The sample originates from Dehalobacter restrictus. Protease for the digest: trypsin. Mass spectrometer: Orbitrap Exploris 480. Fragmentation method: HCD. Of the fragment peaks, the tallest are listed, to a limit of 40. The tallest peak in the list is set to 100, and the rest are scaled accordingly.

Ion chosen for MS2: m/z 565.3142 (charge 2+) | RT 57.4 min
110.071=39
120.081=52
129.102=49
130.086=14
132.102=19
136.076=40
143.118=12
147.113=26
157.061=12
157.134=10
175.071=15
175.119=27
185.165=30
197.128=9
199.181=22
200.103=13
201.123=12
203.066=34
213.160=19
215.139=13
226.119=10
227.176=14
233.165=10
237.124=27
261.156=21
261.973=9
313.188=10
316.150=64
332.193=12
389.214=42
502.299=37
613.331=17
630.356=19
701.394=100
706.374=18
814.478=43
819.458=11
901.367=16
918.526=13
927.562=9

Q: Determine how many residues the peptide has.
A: The peptide is 11 residues long.

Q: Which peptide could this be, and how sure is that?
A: SDLLAQIGANK
Confidence: 0.99
Close rivals: n/a

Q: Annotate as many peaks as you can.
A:
147.113	y1
261.156	y2
332.193	y3
389.214	y4
502.299	y5
630.356	y6
701.394	y7
814.478	y8
927.562	y9
203.066	b2
316.150	b3
129.102	y1-H2O
130.086	y1-NH3
613.331	y6-NH3
175.071	a2
199.181	internal-LL-CO
200.103	internal-AQ
227.176	internal-LL
313.188	internal-LAQ

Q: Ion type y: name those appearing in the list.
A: y1, y2, y3, y4, y5, y6, y7, y8 and y9.

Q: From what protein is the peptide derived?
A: Hydantoinase B/oxoprolinase family protein (GQ588_10240, A0A857DKR5), residues 184 to 194.

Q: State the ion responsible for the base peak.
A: The peak at m/z 701.394 is assigned to y7, which represents the last 7 residues (AQIGANK), charge 1+.